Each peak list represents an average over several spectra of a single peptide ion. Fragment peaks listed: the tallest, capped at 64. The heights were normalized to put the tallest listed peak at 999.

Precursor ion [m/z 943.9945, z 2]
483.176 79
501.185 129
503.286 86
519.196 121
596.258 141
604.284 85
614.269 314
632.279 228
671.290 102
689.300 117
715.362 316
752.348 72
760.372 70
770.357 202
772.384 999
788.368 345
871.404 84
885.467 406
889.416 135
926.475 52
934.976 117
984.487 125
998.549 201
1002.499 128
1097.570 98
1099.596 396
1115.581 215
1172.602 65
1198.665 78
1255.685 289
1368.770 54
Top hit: GGTDSTIGVTLLGPDGTGIR
Certainty: 90%
Matched intensity: 94%
What each peak is: 501.19 b6-H2O, 503.29 y5, 519.20 b6, 604.28 a7, 614.27 b7-H2O, 632.28 b7, 671.29 b8-H2O, 689.30 b8, 715.36 y7, 760.37 a9, 770.36 b9-H2O, 772.38 y8, 788.37 b9, 871.40 b10-H2O, 885.47 y9, 889.42 b10, 934.98 p-H2O^2, 984.49 b11-H2O, 998.55 y10, 1002.50 b11, 1097.57 b12-H2O, 1099.60 y11, 1115.58 b12, 1172.60 b13, 1198.67 y12, 1255.69 y13, 1368.77 y14

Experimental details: The biological source of the sample is Zea mays. These are CID spectra.